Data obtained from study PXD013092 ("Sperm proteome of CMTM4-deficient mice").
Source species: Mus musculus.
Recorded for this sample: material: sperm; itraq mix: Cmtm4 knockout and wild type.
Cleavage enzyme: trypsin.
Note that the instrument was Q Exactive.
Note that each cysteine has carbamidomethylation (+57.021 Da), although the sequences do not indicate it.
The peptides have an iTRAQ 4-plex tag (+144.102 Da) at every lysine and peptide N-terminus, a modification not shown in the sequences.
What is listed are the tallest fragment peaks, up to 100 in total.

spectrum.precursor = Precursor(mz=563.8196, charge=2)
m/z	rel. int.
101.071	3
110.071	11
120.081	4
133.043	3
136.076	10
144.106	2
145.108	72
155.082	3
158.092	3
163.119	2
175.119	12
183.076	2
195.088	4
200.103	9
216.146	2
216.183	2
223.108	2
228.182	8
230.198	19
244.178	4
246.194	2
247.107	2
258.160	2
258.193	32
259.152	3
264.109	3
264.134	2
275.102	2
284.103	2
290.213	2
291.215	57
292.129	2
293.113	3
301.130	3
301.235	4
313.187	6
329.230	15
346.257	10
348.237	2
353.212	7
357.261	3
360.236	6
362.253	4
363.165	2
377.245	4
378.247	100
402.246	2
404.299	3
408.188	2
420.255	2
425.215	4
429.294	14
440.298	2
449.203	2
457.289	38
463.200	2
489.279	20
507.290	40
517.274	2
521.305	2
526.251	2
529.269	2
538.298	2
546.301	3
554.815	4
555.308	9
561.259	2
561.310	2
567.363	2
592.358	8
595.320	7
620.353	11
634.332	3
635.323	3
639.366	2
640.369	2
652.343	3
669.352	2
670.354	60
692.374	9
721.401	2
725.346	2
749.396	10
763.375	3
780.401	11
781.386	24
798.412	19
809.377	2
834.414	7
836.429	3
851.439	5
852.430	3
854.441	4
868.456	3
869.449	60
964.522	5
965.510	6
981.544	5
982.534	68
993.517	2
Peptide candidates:
* LAQYESK | 99%
Modified residues: only the fixed ones; Molecular formula: C45[13C]6H83N11[15N]2O15; Error: -2.4 ppm; Cleavages seen: 6 of 6; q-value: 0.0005; Order not fixed by the main ion series: none
Identified fragments: 291.215 is y1; 378.247 is y2; 507.290 is y3; 670.354 is y4; 798.412 is y5; 869.449 is y6; 258.193 is b1; 329.230 is b2; 457.289 is b3; 620.353 is b4; 749.396 is b5; 836.429 is b6; 360.236 is y2-H2O; 489.279 is y3-H2O; 652.343 is y4-H2O; 780.401 is y5-H2O; 781.386 is y5-NH3; 851.439 is y6-H2O; 852.430 is y6-NH3; 230.198 is a1; 301.235 is a2; 429.294 is a3; 592.358 is a4; 721.401 is a5; 554.815 is precursor-H2O++; 555.308 is precursor-NH3++; 200.103 is internal AQ; 264.134 is internal QY-CO; 275.102 is internal YE-H2O; 292.129 is internal QY; 293.113 is internal YE; 363.165 is internal AQY; 101.071 is imm. Q; 136.076 is imm. Y; 145.108 is whole tag